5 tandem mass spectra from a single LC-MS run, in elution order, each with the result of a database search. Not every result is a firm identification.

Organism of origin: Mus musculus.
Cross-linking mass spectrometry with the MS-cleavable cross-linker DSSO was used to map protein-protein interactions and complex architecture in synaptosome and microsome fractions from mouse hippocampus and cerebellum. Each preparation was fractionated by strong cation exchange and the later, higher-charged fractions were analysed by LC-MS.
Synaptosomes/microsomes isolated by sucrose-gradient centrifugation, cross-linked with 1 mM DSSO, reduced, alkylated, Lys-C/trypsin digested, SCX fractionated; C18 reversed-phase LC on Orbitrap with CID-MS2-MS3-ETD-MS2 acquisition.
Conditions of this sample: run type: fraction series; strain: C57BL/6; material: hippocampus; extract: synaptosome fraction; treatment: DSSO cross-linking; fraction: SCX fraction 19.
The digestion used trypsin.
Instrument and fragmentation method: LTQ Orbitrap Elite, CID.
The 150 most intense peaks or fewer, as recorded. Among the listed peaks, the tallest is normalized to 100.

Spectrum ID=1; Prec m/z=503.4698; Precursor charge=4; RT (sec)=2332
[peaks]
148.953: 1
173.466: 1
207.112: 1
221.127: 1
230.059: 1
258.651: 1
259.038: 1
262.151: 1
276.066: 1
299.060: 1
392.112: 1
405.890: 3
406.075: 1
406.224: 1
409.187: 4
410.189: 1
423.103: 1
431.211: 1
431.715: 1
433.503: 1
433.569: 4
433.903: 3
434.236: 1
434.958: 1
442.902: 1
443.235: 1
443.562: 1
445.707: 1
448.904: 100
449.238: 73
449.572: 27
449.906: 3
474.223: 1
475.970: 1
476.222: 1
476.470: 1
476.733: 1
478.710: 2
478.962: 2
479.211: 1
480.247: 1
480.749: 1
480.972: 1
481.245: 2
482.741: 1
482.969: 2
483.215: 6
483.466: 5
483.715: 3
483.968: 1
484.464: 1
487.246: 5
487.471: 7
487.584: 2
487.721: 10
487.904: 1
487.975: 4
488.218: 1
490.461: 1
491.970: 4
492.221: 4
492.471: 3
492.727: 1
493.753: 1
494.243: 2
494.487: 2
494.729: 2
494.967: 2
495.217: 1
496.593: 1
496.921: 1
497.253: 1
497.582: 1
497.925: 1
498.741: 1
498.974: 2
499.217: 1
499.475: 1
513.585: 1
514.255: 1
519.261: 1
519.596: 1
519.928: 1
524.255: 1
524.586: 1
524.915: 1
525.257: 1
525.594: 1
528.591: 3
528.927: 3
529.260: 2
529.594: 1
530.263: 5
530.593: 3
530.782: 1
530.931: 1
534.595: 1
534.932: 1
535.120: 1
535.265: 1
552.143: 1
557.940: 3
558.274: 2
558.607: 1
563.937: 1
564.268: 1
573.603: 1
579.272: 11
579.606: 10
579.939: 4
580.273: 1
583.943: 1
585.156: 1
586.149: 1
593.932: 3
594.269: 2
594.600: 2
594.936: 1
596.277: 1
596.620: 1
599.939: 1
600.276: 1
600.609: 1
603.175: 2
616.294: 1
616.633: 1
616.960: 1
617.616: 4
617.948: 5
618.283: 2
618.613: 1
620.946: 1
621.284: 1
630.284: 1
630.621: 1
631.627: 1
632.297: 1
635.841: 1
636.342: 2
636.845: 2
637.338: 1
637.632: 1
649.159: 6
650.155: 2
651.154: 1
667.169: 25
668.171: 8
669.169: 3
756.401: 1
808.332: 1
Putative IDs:
1. C(cam)DM(ox)EDERVVS(fo)TERGQR, 55%
2. C(cam)DM(ox)EDERVVST(fo)ERGQR, 30%
The site of the modification is ambiguous.
Measured neutral mass: 2009.850 Da
Interpreted peaks for the leading candidate:
  258.651 y4^2
  431.211 y7^2
  480.749 y8^2
  405.890 y10^3
  448.904 y11^3
  487.246 y12^3
  530.263 y13^3
  579.272 y14^3
  617.616 y15^3
  276.066 b2
  423.103 b3
  552.143 b4
  667.169 b5
  603.175 b5-CH4SO
  649.159 b5-H2O
  487.471 p-CH4SO^4
  499.217 p-NH3^4
  392.112 internal-DM(ox)E
  406.224 y10^3+i
  431.715 y7^2+i
  449.238 y11^3+i
  449.572 y11^3+2i
  449.906 y11^3+3i
  487.584 y12^3+i
  487.721 p-CH4SO^4+i
  487.975 p-CH4SO^4+2i
  530.593 y13^3+i
  530.931 y13^3+2i
  579.606 y14^3+i
  579.939 y14^3+2i
  580.273 y14^3+3i
  617.948 y15^3+i
  618.283 y15^3+2i
  618.613 y15^3+3i
  668.171 b5+i
  669.169 b5+2i

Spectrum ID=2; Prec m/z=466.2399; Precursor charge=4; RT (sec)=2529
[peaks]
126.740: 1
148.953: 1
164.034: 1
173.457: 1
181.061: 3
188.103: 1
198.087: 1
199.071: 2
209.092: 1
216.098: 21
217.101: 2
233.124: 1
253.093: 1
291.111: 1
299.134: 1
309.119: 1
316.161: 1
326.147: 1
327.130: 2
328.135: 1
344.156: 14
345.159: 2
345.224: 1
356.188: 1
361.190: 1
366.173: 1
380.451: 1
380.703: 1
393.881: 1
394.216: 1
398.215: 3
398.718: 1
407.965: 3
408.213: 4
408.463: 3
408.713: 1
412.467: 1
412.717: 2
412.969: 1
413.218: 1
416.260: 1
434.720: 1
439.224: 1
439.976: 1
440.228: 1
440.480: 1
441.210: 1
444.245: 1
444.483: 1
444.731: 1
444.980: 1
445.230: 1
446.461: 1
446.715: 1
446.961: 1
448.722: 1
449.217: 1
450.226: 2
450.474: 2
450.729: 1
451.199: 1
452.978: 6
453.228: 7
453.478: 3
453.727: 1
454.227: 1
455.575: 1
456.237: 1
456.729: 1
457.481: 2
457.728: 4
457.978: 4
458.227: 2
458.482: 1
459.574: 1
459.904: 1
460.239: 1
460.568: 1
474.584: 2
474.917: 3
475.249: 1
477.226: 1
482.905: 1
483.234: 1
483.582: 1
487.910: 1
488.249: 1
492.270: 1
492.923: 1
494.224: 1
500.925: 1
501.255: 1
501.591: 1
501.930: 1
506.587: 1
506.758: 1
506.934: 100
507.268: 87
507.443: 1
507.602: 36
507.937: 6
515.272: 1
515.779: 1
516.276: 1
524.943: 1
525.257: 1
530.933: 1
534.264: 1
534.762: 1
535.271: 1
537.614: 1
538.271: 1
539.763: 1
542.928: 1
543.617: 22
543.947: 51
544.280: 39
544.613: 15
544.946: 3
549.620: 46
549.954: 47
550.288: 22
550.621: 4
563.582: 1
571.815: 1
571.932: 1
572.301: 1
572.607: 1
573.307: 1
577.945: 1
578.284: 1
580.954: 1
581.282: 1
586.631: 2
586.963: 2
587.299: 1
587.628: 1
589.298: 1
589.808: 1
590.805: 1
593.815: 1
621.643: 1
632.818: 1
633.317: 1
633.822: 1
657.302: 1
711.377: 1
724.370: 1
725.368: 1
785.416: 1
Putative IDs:
1. SQQPGGQLRN(deam)GGQHAIGR, 55%
Measured neutral mass: 1860.930 Da
Interpreted peaks:
  345.224 y3
  416.260 y4
  398.215 y8^2
  356.188 y10^3
  393.881 y11^3
  455.575 y13^3
  711.377 y14^2
  474.584 y14^3
  506.934 y15^3
  380.451 y15^4
  549.620 y16^3
  412.467 y16^4
  444.483 y17^4
  216.098 b2
  344.156 b3
  441.210 b4
  534.264 b10^2
  361.190 y7-NH3^2
  198.087 b2-H2O
  199.071 b2-NH3
  326.147 b3-H2O
  327.130 b3-NH3
  525.257 b10-H2O^2
  188.103 a2
  316.161 a3
  413.218 a4
  217.101 b2+i
  328.135 b3-NH3+i
  345.159 b3+i
  380.703 y15^4+i
  394.216 y11^3+i
  398.718 y8^2+i
  412.717 y16^4+i
  412.969 y16^4+2i
  444.731 y17^4+i
  444.980 y17^4+2i
  445.230 y17^4+3i
  474.917 y14^3+i
  475.249 y14^3+2i
  507.268 y15^3+i
  507.602 y15^3+2i
  507.937 y15^3+3i
  534.762 b10^2+i
  549.954 y16^3+i
  550.288 y16^3+2i
  550.621 y16^3+3i

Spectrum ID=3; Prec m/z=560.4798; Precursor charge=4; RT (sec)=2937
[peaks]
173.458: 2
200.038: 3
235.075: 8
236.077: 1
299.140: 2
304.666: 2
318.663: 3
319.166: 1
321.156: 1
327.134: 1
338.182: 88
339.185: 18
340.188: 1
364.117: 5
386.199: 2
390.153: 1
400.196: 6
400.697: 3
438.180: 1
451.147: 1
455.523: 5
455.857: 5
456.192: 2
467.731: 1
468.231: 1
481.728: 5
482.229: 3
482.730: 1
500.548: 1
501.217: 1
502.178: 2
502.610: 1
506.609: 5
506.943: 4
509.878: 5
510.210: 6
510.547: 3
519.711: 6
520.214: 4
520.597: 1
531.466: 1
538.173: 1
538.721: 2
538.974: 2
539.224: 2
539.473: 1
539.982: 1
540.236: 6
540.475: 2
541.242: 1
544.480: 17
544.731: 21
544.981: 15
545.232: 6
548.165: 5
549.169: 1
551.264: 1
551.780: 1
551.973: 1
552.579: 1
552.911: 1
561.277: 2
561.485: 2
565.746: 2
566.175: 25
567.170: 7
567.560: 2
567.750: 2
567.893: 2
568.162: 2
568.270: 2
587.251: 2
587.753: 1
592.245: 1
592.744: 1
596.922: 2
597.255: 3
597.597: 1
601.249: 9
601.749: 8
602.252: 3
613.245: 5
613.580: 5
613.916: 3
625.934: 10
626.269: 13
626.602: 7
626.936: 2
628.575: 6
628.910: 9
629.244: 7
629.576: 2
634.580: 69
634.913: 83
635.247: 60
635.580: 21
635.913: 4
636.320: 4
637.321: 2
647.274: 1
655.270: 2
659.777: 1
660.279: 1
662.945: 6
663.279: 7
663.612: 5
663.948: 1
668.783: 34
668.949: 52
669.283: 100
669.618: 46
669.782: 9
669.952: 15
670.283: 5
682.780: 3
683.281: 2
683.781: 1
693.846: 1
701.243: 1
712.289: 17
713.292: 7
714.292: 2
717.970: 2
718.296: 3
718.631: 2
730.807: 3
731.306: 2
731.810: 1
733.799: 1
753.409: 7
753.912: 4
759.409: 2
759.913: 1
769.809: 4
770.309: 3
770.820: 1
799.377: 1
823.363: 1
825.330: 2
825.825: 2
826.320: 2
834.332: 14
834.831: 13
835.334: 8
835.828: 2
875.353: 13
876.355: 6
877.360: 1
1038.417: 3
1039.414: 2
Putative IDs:
1. SM(ox)ESN(deam)GRPSTHYYGDSDYR, 98%
Elemental formula: C92H131N27O37S
Explained intensity: 75%
Measured neutral mass: 2237.890 Da
Interpreted peaks:
  338.182 y2
  540.236 y4
  655.270 y5
  712.289 y6
  875.353 y7
  438.180 y7^2
  1038.417 y8
  519.711 y8^2
  730.807 y12^2
  596.922 y15^3
  625.934 y16^3
  668.949 y17^3
  538.721 y18^4
  235.075 b2
  364.117 b3
  451.147 b4
  566.175 b5
  390.153 b7^2
  601.249 b11^2
  682.780 b12^2
  455.523 b12^3
  509.878 b13^3
  634.580 b17^3
  321.156 y2-NH3
  502.178 b5-CH4SO
  548.165 b5-H2O
  592.245 b11-H2O^2
  544.480 p-CH4SO^4
  299.140 internal-YY-CO
  327.134 internal-YY
  236.077 b2+i
  339.185 y2+i
  340.188 y2+2i
  455.857 b12^3+i
  456.192 b12^3+2i
  510.210 b13^3+i
  510.547 b13^3+2i
  520.214 y8^2+i
  538.974 y18^4+i
  539.224 y18^4+2i
  539.473 y18^4+3i
  541.242 y4+i
  544.731 p-CH4SO^4+i
  544.981 p-CH4SO^4+2i
  545.232 p-CH4SO^4+3i
  549.169 b5-H2O+i
  592.744 b11-H2O^2+i
  597.255 y15^3+i
  601.749 b11^2+i
  602.252 b11^2+2i
  626.269 y16^3+i
  626.602 y16^3+2i
  626.936 y16^3+3i
  634.913 b17^3+i
  635.247 b17^3+2i
  635.580 b17^3+3i
  669.283 y17^3+i
  669.618 y17^3+2i
  669.952 y17^3+3i
  683.281 b12^2+i
  683.781 b12^2+2i
  713.292 y6+i
  714.292 y6+2i
  731.306 y12^2+i
  731.810 y12^2+2i
  876.355 y7+i
  877.360 y7+2i
  1039.414 y8+i

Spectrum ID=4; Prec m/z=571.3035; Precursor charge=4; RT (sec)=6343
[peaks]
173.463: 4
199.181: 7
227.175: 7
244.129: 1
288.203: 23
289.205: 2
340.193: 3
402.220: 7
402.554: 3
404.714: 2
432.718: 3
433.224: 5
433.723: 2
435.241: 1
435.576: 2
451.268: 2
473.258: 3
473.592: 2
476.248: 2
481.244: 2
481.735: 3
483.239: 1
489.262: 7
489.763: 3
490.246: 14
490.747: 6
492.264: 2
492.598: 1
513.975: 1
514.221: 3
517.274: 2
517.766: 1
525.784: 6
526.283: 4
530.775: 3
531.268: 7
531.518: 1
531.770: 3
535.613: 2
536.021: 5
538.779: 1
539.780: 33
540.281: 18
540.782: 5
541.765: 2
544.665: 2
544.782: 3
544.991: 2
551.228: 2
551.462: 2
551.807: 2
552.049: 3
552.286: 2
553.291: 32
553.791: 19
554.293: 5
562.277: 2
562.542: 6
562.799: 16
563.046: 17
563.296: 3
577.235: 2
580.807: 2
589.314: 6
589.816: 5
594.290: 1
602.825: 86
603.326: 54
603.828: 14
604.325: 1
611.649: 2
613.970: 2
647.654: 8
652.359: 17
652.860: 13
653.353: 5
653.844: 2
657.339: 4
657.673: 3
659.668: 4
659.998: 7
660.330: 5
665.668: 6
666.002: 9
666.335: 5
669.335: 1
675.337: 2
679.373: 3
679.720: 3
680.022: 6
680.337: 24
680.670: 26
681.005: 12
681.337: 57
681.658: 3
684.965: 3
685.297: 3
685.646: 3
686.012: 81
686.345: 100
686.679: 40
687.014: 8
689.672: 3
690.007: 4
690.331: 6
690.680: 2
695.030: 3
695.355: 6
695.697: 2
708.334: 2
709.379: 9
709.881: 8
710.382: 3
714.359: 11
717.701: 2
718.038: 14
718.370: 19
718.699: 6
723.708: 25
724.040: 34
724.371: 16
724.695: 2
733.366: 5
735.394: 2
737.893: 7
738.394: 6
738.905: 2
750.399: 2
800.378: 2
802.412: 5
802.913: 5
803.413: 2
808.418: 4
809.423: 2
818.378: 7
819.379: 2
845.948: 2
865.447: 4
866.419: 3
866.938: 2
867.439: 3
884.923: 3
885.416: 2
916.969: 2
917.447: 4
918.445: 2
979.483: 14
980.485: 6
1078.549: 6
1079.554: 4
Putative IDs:
1. ILSHVEEGNVVQLDRW(kyn)DLR, 80%
Measured neutral mass: 2281.185 Da
Interpreted peaks:
  288.203 y2
  432.718 y6^2
  489.262 y7^2
  553.291 y8^2
  602.825 y9^2
  402.220 y9^3
  652.359 y10^2
  435.241 y10^3
  709.379 y11^2
  473.258 y11^3
  737.893 y12^2
  492.264 y12^3
  802.412 y13^2
  866.938 y14^2
  686.012 y17^3
  723.708 y18^3
  227.175 b2
  451.268 b4
  679.373 b6
  340.193 b6^2
  808.418 b7
  404.714 b7^2
  865.447 b8
  433.224 b8^2
  979.483 b9
  490.246 b9^2
  1078.549 b10
  539.780 b10^2
  589.314 b11^2
  665.668 b17^3
  544.782 y8-NH3^2
  481.244 b9-H2O^2
  481.735 b9-NH3^2
  530.775 b10-H2O^2
  531.268 b10-NH3^2
  199.181 a2
  577.235 internal-DRW(kyn)D
  289.205 y2+i
  402.554 y9^3+i
  433.723 b8^2+i
  435.576 y10^3+i
  473.592 y11^3+i
  489.763 y7^2+i
  490.747 b9^2+i
  492.598 y12^3+i
  531.770 b10-NH3^2+i
  540.281 b10^2+i
  540.782 b10^2+2i
  553.791 y8^2+i
  554.293 y8^2+2i
  589.816 b11^2+i
  603.326 y9^2+i
  603.828 y9^2+2i
  604.325 y9^2+3i
  652.860 y10^2+i
  666.002 b17^3+i
  666.335 b17^3+2i
  686.345 y17^3+i
  686.679 y17^3+2i
  687.014 y17^3+3i
  709.881 y11^2+i
  710.382 y11^2+2i
  724.040 y18^3+i
  724.371 y18^3+2i
  738.394 y12^2+i
  802.913 y13^2+i
  803.413 y13^2+2i
  809.423 b7+i
  867.439 y14^2+i
  980.485 b9+i
  1079.554 b10+i

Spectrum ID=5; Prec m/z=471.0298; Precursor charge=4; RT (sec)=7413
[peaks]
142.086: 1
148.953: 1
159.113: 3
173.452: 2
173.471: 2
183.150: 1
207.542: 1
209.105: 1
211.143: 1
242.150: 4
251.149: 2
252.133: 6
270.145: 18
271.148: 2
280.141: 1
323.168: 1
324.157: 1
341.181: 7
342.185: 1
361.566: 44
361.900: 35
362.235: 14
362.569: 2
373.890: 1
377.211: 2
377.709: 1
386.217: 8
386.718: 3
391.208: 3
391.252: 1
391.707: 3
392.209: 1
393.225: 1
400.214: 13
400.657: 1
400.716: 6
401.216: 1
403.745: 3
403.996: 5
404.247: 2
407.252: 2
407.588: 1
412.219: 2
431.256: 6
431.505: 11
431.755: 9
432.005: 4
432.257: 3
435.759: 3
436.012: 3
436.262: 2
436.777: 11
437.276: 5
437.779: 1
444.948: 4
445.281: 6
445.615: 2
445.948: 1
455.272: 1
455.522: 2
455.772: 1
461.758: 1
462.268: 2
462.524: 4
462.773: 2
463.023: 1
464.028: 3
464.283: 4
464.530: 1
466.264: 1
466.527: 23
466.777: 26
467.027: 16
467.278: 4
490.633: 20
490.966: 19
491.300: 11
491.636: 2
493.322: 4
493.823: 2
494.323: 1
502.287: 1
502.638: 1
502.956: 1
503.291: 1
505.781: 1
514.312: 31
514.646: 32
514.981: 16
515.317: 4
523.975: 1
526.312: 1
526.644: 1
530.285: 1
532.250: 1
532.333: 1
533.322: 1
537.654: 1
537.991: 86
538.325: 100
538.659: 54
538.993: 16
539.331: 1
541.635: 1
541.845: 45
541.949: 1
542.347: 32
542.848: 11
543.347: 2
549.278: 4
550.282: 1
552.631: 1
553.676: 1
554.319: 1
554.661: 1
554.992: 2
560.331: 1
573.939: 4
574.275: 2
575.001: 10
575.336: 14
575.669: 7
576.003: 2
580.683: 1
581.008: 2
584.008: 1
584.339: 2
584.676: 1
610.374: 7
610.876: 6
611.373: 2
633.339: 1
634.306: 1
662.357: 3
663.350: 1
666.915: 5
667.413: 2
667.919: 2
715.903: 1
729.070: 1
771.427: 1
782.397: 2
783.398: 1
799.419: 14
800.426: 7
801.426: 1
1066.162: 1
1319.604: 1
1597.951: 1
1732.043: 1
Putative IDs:
1. (fo)-LQAAHLHPIAIFIRPR, 80%
Measured neutral mass: 1880.090 Da
Interpreted peaks:
  436.777 y7^2
  493.322 y8^2
  541.845 y9^2
  361.566 y9^3
  610.374 y10^2
  407.252 y10^3
  666.915 y11^2
  444.948 y11^3
  490.633 y12^3
  514.312 y13^3
  537.991 y14^3
  403.745 y14^4
  580.683 y15^3
  435.759 y15^4
  142.086 b1
  270.145 b2
  341.181 b3
  412.219 b4
  549.278 b5
  662.357 b6
  799.419 b7
  400.214 b7^2
  252.133 b2-H2O
  323.168 b3-H2O
  324.157 b3-NH3
  532.250 b5-NH3
  782.397 b7-NH3
  391.208 b7-H2O^2
  242.150 a2
  771.427 a7
  466.527 p-H2O^4
  466.777 p-NH3^4
  183.150 internal-PI-CO
  209.105 internal-AH
  211.143 internal-PI
  251.149 internal-HL
  280.141 internal-AAH
  393.225 internal-AAHL
  445.281 internal-IAIF
  271.148 b2+i
  342.185 b3+i
  361.900 y9^3+i
  362.235 y9^3+2i
  362.569 y9^3+3i
  400.716 b7^2+i
  401.216 b7^2+2i
  403.996 y14^4+i
  404.247 y14^4+2i
  407.588 y10^3+i
  436.012 y15^4+i
  436.262 y15^4+2i
  437.276 y7^2+i
  437.779 y7^2+2i
  467.027 p-NH3^4+i
  467.278 p-NH3^4+2i
  490.966 y12^3+i
  491.300 y12^3+2i
  491.636 y12^3+3i
  493.823 y8^2+i
  494.323 y8^2+2i
  514.646 y13^3+i
  514.981 y13^3+2i
  515.317 y13^3+3i
  538.325 y14^3+i
  538.659 y14^3+2i
  538.993 y14^3+3i
  542.347 y9^2+i
  542.848 y9^2+2i
  543.347 y9^2+3i
  550.282 b5+i
  610.876 y10^2+i
  611.373 y10^2+2i
  667.413 y11^2+i
  667.919 y11^2+2i
  783.398 b7-NH3+i
  800.426 b7+i
  801.426 b7+2i